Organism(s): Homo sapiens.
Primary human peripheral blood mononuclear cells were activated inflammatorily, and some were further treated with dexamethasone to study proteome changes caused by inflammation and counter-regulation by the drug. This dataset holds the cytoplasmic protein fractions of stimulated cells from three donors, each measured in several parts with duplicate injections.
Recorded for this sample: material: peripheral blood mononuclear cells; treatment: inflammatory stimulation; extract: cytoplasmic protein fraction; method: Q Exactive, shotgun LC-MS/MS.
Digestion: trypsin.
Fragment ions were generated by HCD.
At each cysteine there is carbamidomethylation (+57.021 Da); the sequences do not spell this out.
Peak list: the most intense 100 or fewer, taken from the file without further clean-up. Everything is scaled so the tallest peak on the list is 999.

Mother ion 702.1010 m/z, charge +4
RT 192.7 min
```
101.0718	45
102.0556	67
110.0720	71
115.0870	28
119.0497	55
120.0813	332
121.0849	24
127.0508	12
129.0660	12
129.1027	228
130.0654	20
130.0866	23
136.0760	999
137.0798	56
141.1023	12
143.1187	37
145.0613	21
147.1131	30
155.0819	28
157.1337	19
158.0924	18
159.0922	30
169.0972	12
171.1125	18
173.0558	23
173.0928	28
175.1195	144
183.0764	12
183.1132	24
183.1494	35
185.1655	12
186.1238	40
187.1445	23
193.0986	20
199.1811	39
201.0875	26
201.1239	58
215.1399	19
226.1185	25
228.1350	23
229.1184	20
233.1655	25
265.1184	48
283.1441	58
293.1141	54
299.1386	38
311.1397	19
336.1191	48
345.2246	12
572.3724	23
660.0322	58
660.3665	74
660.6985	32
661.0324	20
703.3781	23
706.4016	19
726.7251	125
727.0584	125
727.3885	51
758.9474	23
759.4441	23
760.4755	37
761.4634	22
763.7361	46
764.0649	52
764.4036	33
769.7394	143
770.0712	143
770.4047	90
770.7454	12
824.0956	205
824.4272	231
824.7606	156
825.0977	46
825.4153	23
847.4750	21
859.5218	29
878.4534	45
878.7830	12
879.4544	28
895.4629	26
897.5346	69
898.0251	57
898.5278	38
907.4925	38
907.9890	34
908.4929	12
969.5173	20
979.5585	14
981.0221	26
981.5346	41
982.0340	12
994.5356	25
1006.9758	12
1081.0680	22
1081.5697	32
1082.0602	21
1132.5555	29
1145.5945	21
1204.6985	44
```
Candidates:
#1 DGYYEAEFGQERRPLFFQNLGIR, 99%
Intensity explained: 69%
Bond coverage: 10 of 22
Labelled peaks:
- 101.0718: immonium Q
- 102.0556: immonium E
- 120.0813: immonium F
- 121.0849: immonium F isotope
- 136.0760: immonium Y
- 137.0798: immonium Y isotope
- 143.1187: int(LG-CO)
- 145.0613: a2
- 158.0924: y1-NH3
- 171.1125: int(LG)
- 173.0558: b2
- 173.0928: int(EA-CO)
- 175.1195: y1
- 183.0764: int(EA-H2O)
- 201.0875: int(EA)
- 228.1350: int(NL)
- 265.1184: int(YE-CO)
- 293.1141: int(YE)
- 336.1191: b3
- 345.2246: y3
- 660.0322: y16+++
- 660.3665: y16+++ isotope
- 660.6985: y16+++ 2nd isotope
- 661.0324: y16+++ 3rd isotope
- 726.7251: y18+++
- 727.0584: y18+++ isotope
- 727.3885: y18+++ 2nd isotope
- 758.9474: y12++
- 759.4441: y12++ isotope
- 769.7394: y19+++
- 770.0712: y19+++ isotope
- 770.4047: y19+++ 2nd isotope
- 770.7454: y19+++ 3rd isotope
- 824.0956: y20+++
- 824.4272: y20+++ isotope
- 824.7606: y20+++ 2nd isotope
- 825.0977: y20+++ 3rd isotope
- 847.4750: y7
- 878.4534: y21+++
- 878.7830: y21+++ isotope
- 907.4925: y15-NH3++
- 907.9890: y15-NH3++ isotope
- 908.4929: y15-NH3++ 2nd isotope
- 981.0221: y16-NH3++
- 1081.0680: y18-NH3++
- 1081.5697: y18-NH3++ isotope
- 1145.5945: y19-NH3++
- 1204.6985: y10